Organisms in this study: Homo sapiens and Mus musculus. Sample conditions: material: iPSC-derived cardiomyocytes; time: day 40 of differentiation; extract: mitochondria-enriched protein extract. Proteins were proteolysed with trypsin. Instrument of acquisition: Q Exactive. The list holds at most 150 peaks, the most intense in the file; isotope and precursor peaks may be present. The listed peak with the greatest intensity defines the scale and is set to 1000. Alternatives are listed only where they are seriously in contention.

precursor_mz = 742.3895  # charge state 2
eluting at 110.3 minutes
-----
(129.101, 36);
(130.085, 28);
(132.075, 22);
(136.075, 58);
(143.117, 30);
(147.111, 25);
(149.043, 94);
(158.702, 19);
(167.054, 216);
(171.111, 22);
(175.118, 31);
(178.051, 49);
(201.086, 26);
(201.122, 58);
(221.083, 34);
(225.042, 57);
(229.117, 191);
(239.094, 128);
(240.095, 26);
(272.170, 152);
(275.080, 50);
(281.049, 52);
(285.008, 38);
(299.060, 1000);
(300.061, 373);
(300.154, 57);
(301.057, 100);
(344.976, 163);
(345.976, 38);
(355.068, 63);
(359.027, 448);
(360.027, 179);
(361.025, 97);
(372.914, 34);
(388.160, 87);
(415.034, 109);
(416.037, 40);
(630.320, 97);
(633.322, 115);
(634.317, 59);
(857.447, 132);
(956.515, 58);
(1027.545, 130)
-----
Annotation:
  175.118 y1
  201.122 a2
  229.117 b2
  272.170 y2
  300.154 internal-VEA
  630.320 y5
  857.447 y7
  956.515 y8
  1027.545 y9
Peptide call: VEVEAVNITQEPR
Probability: 99%
Next best: nothing close
PTMs: none; Mass error: -2.3 ppm; Explained intensity: 19%; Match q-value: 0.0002; Organism: Homo sapiens; Measured neutral mass: 1482.764 Da; Order not fixed by the main ion series: V1-E2, V3-E4, N7-I8, T9-E11